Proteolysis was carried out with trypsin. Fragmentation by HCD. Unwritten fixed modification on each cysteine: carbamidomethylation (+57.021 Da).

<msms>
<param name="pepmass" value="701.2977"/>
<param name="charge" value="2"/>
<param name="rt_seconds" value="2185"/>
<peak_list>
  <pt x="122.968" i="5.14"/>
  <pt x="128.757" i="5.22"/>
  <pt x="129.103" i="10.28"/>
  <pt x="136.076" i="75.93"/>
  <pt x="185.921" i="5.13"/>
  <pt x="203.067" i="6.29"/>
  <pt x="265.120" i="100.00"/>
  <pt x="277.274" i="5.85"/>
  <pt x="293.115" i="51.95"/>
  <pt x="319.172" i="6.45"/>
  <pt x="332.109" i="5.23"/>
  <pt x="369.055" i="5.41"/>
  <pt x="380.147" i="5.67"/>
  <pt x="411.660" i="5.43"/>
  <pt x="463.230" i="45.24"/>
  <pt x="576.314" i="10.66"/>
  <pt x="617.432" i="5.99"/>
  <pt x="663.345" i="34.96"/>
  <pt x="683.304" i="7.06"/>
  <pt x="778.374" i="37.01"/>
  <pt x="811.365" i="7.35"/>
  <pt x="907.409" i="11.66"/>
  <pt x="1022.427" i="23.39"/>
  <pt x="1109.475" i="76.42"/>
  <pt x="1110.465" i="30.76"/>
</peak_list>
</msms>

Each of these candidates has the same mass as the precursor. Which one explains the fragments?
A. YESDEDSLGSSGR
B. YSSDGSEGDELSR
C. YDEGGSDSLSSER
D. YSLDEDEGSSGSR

Candidate A. Matched b and y ion counts: 9 for A, 0 for B, 0 for C and 1 for D.

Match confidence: almost certain, 99%
Fragment annotation:
m/z 136.076: imm Y
m/z 203.067: internal SD
m/z 265.120: a2
m/z 293.115: b2
m/z 319.172: y3
m/z 332.109: internal ESD
m/z 380.147: b3
m/z 463.230: y5
m/z 576.314: y6
m/z 663.345: y7
m/z 778.374: y8
m/z 907.409: y9
m/z 1109.475: y11